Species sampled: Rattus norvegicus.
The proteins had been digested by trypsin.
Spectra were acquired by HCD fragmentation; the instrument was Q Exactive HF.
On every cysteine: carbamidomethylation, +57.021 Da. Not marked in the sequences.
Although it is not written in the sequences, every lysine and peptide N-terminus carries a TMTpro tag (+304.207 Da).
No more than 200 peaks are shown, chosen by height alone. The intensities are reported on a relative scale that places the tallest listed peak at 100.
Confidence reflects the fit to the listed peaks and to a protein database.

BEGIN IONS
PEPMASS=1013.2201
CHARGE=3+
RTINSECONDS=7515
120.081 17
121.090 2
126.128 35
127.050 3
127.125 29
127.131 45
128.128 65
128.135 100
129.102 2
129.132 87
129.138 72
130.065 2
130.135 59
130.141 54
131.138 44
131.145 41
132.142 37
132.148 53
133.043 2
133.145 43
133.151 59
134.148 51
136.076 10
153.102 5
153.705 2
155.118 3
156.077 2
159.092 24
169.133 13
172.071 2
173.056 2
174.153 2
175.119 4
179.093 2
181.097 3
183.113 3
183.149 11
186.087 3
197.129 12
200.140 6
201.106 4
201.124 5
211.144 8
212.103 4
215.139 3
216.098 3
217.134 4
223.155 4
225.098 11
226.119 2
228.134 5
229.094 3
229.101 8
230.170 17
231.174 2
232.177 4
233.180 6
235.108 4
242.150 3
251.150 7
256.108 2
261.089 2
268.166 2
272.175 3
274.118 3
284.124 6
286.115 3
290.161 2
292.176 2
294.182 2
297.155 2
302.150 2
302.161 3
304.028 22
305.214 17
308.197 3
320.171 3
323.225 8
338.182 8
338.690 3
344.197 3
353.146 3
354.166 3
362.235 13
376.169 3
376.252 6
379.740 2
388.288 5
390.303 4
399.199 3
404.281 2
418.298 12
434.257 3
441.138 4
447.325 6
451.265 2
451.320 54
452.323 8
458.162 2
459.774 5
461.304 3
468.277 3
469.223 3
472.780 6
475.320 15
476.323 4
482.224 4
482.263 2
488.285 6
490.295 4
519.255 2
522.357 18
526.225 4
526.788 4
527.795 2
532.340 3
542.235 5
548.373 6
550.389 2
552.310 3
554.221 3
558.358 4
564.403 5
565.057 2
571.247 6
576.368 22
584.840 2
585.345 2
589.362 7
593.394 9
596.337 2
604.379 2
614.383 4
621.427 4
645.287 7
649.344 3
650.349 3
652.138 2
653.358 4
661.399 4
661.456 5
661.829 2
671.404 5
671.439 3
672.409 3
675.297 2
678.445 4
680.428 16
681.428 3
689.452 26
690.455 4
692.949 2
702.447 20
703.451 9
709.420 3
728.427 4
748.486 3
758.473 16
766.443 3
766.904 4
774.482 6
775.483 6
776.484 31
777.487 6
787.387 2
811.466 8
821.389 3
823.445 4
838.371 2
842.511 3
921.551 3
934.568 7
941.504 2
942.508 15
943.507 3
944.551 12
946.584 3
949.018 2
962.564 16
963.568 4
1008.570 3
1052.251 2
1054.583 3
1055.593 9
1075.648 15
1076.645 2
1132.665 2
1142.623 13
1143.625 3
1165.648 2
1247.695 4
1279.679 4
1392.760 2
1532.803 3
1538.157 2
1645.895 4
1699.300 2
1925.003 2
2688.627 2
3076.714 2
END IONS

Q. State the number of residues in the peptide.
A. 23 residues.

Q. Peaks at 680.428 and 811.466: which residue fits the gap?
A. The observed gap, 131.038, agrees with the residue mass of methionine (M), 131.040.

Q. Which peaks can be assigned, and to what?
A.
- 451.320: y1
- 522.357: y2
- 593.394: y3
- 680.428: y4
- 811.466: y5
- 942.508: y6
- 1055.593: y7
- 1142.623: y8
- 1279.679: y9
- 1392.760: y10
- 362.235: b1
- 475.320: b2
- 576.368: b3
- 689.452: b4
- 776.484: b5
- 962.564: b6
- 1075.648: b7
- 1132.665: b8
- 1247.695: b9
- 1532.803: b12
- 1645.895: b13
- 558.358: b3-H2O
- 671.439: b4-H2O
- 758.473: b5-H2O
- 944.551: b6-H2O
- 447.325: a2
- 548.373: a3
- 661.456: a4
- 748.486: a5
- 934.568: a6
- 172.071: internal GN
- 173.056: internal GD
- 183.113: internal LS-H2O
- 197.129: internal LT-H2O
- 200.140: internal NI-CO
- 201.124: internal LS
- 215.139: internal LT
- 223.155: internal LH-CO
- 225.098: internal HS
- 228.134: internal NI
- 229.094: internal NN
- 251.150: internal LH
- 256.108: internal SW-H2O
- 274.118: internal SW
- 286.115: internal GNN
- 320.171: internal LHS-H2O
- 338.182: internal LHS
- 399.199: internal GNNI
- 451.265: internal ILHS
- 469.223: internal HSIM
- 159.092: immonium W
- 305.214: tag ion
- 126.128: tag reporter
- 127.125: tag reporter
- 127.131: tag reporter
- 128.128: tag reporter
- 128.135: tag reporter
- 129.132: tag reporter
- 129.138: tag reporter
- 130.135: tag reporter
- 130.141: tag reporter
- 131.138: tag reporter
- 131.145: tag reporter
- 132.142: tag reporter
- 132.148: tag reporter
- 133.145: tag reporter
- 133.151: tag reporter
- 134.148: tag reporter
- 452.323: y1 M+1
- 476.323: b2 M+1
- 681.428: y4 M+1
- 690.455: b4 M+1
- 777.487: b5 M+1
- 943.507: y6 M+1
- 963.568: b6 M+1
- 1076.645: b7 M+1
- 1143.625: y8 M+1

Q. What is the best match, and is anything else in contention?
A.
  GLTLSWIGDGNNILHSIMMSAAK (firm, 99%)

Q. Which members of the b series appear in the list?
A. b1, b2, b3, b4, b5, b6, b7, b8, b9, b12 and b13.

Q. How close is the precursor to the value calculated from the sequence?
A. The deviation from the calculated m/z of 1013.2201 is 0.0 ppm.